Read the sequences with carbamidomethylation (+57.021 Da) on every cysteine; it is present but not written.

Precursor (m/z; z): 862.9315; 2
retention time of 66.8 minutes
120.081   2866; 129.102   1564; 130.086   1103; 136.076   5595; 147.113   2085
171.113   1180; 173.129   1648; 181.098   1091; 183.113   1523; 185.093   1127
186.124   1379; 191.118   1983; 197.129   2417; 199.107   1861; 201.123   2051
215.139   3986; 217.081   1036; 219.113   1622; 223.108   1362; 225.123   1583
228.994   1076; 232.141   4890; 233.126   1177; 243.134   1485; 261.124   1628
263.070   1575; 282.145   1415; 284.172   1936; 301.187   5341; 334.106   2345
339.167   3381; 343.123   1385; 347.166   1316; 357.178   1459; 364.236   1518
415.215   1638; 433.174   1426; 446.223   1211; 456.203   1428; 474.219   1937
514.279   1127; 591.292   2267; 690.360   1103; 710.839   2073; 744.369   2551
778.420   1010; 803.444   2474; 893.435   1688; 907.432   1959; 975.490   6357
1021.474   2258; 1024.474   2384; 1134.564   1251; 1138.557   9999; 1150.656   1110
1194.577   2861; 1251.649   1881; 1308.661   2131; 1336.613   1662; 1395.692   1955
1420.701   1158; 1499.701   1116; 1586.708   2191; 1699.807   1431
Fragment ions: 232.14 y2 | 347.17 y3 | 591.29 y5 | 690.36 y6 | 803.44 y7 | 975.49 y9 | 1138.56 y10 | 1251.65 y11 | 1308.66 y12 | 1395.69 y13 | 201.12 b2 | 474.22 b5 | 1134.56 b11 | 183.11 b2-H2O | 173.13 a2 | 446.22 a5 | 136.08 Y immonium
Candidates: {"ISESGIYGDLVMIDGR": "99%"}
Modified residues: none
Monoisotopic mass: 1723.8451 Da
Error: +1.9 ppm
Cleavages seen: 11 of 15
Precursor neutral mass: 1723.848 Da

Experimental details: Sample conditions: organism: Metallosphaera javensis and Candidatus Micrarchaeota ARM-1; material: whole cells; treatment: co-culture with symbiont ARM-1. The enzyme used for digestion was trypsin. Acquired on Orbitrap Exploris 480 with HCD.